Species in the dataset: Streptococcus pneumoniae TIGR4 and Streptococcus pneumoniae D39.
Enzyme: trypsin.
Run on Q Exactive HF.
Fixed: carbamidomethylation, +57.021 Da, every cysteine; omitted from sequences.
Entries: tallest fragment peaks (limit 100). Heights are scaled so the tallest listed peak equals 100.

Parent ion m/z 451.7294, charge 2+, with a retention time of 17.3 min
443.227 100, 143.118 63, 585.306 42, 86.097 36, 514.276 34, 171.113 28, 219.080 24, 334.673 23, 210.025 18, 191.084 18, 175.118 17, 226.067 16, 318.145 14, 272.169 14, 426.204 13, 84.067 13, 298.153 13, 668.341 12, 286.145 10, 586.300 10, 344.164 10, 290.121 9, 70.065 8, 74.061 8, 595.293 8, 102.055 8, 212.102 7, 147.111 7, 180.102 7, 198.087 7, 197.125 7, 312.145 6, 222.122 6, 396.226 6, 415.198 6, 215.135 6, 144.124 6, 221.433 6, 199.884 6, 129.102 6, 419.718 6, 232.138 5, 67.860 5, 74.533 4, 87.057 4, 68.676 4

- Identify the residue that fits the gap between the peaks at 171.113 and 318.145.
  Subtraction gives 147.032, which matches the residue mass of methionine (M) with oxidation (147.035).

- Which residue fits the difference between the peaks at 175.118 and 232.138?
  The gap amounts to 57.020; the matching residue is glycine (G) at residue mass 57.021.

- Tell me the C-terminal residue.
  Arginine (R).

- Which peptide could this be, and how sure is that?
  1. GLM[Oxidation]AAPNGR - 99%

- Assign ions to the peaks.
  70.07 [Imm-P] | 86.10 [Imm-L/I] | 143.12 [a2] | 171.11 [b2] | 175.12 [y1] | 222.12 [y4 2+] | 232.14 [y2] | 318.15 [b3] | 426.20 [y4-NH3] | 443.23 [y4] | 514.28 [y5] | 585.31 [y6] | 668.34 [y7-CH4SO]

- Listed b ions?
  b2 and b3.

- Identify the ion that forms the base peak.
  m/z 443.227 represents y4, namely the last 4 residues (PNGR), charge 1+.

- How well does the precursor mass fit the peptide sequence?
  Calculation gives m/z 451.7293, hence an error of +0.3 ppm.